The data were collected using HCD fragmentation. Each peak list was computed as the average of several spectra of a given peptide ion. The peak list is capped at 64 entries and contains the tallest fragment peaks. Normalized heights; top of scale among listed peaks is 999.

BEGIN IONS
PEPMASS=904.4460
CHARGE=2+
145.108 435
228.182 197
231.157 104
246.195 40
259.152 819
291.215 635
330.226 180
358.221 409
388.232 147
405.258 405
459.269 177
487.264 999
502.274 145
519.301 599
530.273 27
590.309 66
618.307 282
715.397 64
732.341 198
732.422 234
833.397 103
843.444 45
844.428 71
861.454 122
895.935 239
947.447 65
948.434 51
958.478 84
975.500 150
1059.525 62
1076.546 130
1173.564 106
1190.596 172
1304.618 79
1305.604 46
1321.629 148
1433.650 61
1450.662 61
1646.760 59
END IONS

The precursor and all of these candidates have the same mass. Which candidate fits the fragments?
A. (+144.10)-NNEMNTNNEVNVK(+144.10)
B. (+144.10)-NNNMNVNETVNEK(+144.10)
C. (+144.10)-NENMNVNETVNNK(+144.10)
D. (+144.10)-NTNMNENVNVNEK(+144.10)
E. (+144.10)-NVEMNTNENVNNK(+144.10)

E. Count of matched b and y ions: 3 for A, 6 for B, 4 for C, 2 for D and 16 for E.

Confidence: 99%
Peak annotations:
| m/z | ion |
|---|---|
| 145.108 | cleaved tag |
| 231.157 | a1 |
| 259.152 | b1 |
| 291.215 | y1 |
| 330.226 | a2 |
| 358.221 | b2 |
| 388.232 | y2-NH3 |
| 405.258 | y2 |
| 459.269 | a3 |
| 487.264 | b3 |
| 502.274 | y3-NH3 |
| 519.301 | y3 |
| 590.309 | a4 |
| 618.307 | b4 |
| 732.341 | b5 |
| 833.397 | b6 |
| 843.444 | y6-H2O |
| 844.428 | y6-NH3 |
| 861.454 | y6 |
| 895.935 | p-NH3++ |
| 947.447 | b7 |
| 948.434 | b7 13C |
| 958.478 | y7-NH3 |
| 975.500 | y7 |
| 1059.525 | y8-NH3 |
| 1076.546 | y8 |
| 1173.564 | y9-NH3 |
| 1190.596 | y9 |
| 1321.629 | y10 |
| 1433.650 | y11-NH3 |
| 1450.662 | y11 |